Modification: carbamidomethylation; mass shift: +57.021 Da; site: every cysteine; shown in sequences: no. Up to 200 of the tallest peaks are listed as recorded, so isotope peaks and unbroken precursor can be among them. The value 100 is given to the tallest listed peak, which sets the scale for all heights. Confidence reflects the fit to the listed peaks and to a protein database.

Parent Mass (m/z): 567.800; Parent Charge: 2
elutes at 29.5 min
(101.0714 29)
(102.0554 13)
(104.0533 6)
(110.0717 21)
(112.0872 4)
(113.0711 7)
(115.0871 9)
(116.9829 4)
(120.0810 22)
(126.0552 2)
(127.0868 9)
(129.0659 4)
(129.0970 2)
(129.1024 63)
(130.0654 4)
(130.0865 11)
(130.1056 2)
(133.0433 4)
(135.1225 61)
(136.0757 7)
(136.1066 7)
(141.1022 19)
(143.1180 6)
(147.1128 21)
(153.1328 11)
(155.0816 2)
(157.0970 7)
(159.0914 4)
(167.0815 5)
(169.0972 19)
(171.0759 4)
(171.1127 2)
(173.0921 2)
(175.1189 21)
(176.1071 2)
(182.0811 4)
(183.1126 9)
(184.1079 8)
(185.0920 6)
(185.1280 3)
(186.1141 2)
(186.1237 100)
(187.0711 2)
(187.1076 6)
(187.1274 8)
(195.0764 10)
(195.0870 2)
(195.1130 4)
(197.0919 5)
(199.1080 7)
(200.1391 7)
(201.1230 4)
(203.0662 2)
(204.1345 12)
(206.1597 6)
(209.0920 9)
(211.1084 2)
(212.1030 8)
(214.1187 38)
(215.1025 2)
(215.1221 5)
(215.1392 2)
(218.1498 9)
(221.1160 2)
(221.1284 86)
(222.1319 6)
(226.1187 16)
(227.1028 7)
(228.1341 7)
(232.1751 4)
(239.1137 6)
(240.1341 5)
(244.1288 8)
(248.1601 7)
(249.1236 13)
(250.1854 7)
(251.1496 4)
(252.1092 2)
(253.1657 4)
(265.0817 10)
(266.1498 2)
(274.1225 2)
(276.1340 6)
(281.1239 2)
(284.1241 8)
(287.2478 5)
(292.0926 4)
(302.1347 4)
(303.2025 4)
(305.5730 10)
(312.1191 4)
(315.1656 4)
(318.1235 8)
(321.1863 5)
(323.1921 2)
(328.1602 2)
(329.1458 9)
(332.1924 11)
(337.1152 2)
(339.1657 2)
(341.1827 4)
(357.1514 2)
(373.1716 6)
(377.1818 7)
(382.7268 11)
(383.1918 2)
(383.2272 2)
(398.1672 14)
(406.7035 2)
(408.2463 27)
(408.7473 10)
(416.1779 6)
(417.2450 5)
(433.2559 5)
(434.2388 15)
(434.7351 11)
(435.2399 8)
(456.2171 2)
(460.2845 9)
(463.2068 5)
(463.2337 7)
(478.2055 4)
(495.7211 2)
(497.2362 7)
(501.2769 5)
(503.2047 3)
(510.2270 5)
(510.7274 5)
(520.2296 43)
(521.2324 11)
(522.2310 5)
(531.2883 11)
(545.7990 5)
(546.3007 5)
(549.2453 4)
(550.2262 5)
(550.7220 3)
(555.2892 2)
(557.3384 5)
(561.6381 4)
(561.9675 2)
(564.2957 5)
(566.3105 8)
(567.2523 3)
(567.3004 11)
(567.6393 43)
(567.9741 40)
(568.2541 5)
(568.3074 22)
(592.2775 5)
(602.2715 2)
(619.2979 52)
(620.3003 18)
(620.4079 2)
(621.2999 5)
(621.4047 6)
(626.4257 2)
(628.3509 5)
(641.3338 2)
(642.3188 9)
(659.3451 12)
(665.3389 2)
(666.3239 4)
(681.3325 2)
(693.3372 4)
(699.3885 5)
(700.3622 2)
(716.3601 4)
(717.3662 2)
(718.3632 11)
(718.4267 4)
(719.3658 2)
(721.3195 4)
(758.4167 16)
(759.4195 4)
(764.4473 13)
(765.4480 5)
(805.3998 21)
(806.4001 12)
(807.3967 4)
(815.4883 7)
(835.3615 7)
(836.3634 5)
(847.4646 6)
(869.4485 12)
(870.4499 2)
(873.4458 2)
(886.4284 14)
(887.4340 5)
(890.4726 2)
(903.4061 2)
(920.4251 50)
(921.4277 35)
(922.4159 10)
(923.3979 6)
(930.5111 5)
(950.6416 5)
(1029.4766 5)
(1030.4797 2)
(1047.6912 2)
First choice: TFQVQNNVGK
Confidence: almost certain, 98%
Runners-up: none
Modifications: none; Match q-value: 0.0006; Source protein: Titin (Ttn, A2ASS6); Location: 6663-6672; Measured neutral mass: 1133.585 Da; Specificity: one end was not made by the enzyme; Residues the ladder does not order: T1-F2
Identified fragments: 186.1237 = y_2-H2O, 221.1284 = a_2, 129.1024 = y_1-H2O, 101.0714 = Q immonium, 120.0810 = F immonium, 147.1128 = y_1, 758.4167 = y_7, 249.1236 = b_2, 204.1345 = y_2, 659.3451 = y_6, 869.4485 = y_8-NH3, 531.2883 = y_5, 130.0865 = y_1-NH3, 642.3188 = y_6-NH3, 187.1274 = y_2-H2O 13C, 377.1818 = b_3, 187.1076 = y_2-NH3, 222.1319 = a_2 13C, 417.2450 = y_4, 303.2025 = y_3, 759.4195 = y_7 13C, 266.1498 = y_5++, 130.1056 = y_1-H2O 13C, 870.4499 = y_8-NH3 13C

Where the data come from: Species sampled: Mus musculus. Sample details: treatment: pulsed SILAC heavy lysine diet. Cleaved with trypsin. Frag. method: HCD.